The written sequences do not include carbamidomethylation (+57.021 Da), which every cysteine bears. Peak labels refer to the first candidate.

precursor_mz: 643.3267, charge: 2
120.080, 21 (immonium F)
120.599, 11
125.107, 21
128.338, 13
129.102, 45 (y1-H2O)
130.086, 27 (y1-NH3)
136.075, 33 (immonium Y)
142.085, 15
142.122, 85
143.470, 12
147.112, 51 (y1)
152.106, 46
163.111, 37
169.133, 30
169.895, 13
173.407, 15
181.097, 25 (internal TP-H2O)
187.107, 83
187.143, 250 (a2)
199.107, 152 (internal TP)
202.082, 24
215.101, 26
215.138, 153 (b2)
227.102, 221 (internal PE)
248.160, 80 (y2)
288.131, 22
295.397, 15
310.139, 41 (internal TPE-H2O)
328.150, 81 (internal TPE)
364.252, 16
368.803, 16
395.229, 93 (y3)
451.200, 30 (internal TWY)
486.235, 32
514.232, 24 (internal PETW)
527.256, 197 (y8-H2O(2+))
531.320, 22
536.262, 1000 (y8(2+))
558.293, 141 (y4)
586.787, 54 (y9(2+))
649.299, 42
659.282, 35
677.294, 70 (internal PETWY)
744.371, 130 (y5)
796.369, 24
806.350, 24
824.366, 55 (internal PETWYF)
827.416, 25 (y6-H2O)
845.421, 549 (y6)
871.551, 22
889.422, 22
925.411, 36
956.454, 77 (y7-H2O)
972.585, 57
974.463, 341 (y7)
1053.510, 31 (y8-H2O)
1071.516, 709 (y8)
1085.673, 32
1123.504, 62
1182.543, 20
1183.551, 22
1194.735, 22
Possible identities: {"LTPETWYFTK": "confident, 99%"}
Mods: none
Molecular formula: C63H88N12O17
Theoretical neutral mass: 1284.6390 Da
Precursor mass error: -0.1 ppm
Backbone bonds with an ion: 9 of 9
Source protein: Periplasmic oligopeptide-binding protein (oppA, A0A0D8FXN5)
Residues: 617-626
Organism: Ferrimicrobium acidiphilum
Cleavage: one end was not made by the enzyme

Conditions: The sample comes from Ferrimicrobium acidiphilum DSM 19497. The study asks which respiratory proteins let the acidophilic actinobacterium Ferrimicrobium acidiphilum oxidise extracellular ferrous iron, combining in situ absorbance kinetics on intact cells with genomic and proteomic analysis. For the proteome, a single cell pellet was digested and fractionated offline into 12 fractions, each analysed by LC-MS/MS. Sample conditions: strain: DSM 19497; material: cells. Proteolysis was carried out with trypsin. Instrument: Orbitrap Fusion (fragmentation by HCD).